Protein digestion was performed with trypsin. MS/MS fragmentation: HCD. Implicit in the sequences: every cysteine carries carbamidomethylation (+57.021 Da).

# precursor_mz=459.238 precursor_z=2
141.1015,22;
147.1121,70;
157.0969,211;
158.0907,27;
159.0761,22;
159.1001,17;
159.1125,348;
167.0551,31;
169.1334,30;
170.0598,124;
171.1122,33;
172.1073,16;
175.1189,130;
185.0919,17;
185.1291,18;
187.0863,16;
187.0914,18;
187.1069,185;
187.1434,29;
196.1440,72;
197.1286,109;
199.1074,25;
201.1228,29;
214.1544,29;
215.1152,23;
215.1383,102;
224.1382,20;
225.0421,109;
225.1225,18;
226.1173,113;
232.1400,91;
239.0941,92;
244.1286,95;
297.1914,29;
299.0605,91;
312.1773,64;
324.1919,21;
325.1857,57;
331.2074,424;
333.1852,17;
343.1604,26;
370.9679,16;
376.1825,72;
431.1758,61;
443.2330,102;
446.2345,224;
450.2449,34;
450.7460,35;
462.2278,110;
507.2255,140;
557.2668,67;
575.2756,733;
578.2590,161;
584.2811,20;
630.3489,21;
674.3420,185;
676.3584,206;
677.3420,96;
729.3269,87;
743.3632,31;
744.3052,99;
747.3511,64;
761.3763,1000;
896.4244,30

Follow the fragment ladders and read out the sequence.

The neutral mass calculated from the precursor m/z 459.238 and charge 2+ is 916.461 Da.

y-ion series, C-terminus onward, starting at 19.018 (water plus a proton):
y1 175.1189: +156.1011 = R
y2 232.1400: +57.0211 = G
y3 331.2074: +99.0674 = V
y4 446.2345: +115.0271 = D
y5 575.2756: +129.0411 = E
y6 674.3420: +99.0664 = V
y7 761.3763: +87.0343 = S
What is left from the last y ion to MH+: 156.09 = a gap (could be R, or G + V, in either order)

b-ion ladder, read starting at the N-terminus, from a single proton (1.007):
b ion 157.0969: +156.0896 = a gap (could be R, or G + V, in either order)
b ion 244.1286: +87.0317 = S

Together the steps give [156.0896]SVEDVGR, with each open stretch written as its mass.

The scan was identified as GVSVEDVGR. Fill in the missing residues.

GV accounts for the 156.0896 gap (calc. 156.090).
Peptide mass: 916.461 Da (calculated).

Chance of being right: 99%
Peak assignments: b2 157.0969, y1-NH3 158.0907, internal VS-CO 159.1125, y1 175.1189, internal VS 187.1069, y2-NH3 215.1152, b3-H2O 226.1173, y2 232.1400, b3 244.1286, b4-H2O 325.1857, y3 331.2074, internal SVED 431.1758, y4 446.2345, y5-H2O 557.2668, y5 575.2756, y6 674.3420, y7 761.3763